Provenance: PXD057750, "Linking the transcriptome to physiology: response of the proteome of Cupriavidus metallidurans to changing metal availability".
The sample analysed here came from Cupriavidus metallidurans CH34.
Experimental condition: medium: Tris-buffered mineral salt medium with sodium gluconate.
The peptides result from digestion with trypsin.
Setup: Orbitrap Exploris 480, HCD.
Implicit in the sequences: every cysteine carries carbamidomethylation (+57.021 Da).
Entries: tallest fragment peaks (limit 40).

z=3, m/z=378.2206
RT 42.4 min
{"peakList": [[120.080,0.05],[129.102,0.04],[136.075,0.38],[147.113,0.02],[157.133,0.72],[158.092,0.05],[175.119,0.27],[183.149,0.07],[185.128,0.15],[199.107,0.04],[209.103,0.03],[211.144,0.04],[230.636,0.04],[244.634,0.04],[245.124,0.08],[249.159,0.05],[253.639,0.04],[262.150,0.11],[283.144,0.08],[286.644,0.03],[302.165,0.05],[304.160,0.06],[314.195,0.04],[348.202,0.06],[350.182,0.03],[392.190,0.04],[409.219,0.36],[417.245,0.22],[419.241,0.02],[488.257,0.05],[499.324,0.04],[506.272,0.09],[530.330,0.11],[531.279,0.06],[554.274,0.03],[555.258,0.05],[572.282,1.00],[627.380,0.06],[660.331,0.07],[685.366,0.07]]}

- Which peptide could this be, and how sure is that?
  PIHASPLLER (confident)

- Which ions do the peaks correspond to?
  175.119 [y1], 304.160 [y2], 417.245 [y3], 530.330 [y4], 627.380 [y5], 314.195 [y5(2+)], 211.144 [b2], 348.202 [b3], 419.241 [b4], 506.272 [b5], 253.639 [b5(2+)], 302.165 [b6(2+)], 158.092 [y1-17], 488.257 [b5-18], 244.634 [b5-18(2+)], 183.149 [a2], 409.219 [IHAS internal]

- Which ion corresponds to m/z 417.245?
  The peak at m/z 417.245 is y3: the last 3 residues (LER), charge 1+.

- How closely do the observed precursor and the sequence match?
  The theoretical value, m/z 378.2206, yields a relative error of -0.1 ppm.

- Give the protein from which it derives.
  2-dehydro-3-deoxy-phosphogluconate aldolase (eda, Q1LDZ6), residues 2 to 11.